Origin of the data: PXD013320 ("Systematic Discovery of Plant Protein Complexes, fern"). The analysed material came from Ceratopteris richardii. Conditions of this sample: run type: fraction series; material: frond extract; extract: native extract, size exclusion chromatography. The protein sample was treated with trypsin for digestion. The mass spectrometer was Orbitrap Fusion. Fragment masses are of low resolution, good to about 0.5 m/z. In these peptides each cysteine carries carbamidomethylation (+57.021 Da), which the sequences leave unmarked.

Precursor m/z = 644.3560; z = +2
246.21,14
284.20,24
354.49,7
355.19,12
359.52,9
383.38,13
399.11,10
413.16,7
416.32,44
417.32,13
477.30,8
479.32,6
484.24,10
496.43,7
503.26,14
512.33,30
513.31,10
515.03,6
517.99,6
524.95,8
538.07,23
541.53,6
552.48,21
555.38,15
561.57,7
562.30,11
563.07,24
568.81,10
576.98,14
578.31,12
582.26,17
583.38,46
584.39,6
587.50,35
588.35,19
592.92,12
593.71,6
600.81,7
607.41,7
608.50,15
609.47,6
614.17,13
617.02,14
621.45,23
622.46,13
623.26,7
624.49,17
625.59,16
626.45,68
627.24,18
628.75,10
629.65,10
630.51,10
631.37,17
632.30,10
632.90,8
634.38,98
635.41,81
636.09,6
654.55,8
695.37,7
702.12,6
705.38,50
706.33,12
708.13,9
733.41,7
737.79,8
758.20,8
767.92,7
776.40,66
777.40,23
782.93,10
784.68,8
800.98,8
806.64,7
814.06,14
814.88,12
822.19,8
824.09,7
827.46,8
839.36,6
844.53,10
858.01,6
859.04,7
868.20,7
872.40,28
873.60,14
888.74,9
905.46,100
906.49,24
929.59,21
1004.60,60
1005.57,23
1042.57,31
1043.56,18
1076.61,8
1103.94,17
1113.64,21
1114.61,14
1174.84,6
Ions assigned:
246.21 y2
284.20 b3
383.38 b4
416.32 y4
417.32 y4 13C
484.24 a5
512.33 b5
513.31 b5 13C
552.48 y10^2
555.38 a6
583.38 b6
584.39 b6 13C
634.38 y5
654.55 b7
705.38 y6
706.33 y6 13C
776.40 y7
777.40 y7 13C
872.40 b8
873.60 b8 13C
905.46 y8
906.49 y8 13C
929.59 b9
1004.60 y9
1005.57 y9 13C
1042.57 b10
1043.56 b10 13C
1113.64 b11
1114.61 b11 13C
Match: LAVVEAAW(diox)GLAR (prob. 0.90)
Mods: dioxidation on W8
Error: -0.7 ppm
Share of listed intensity explained: 49%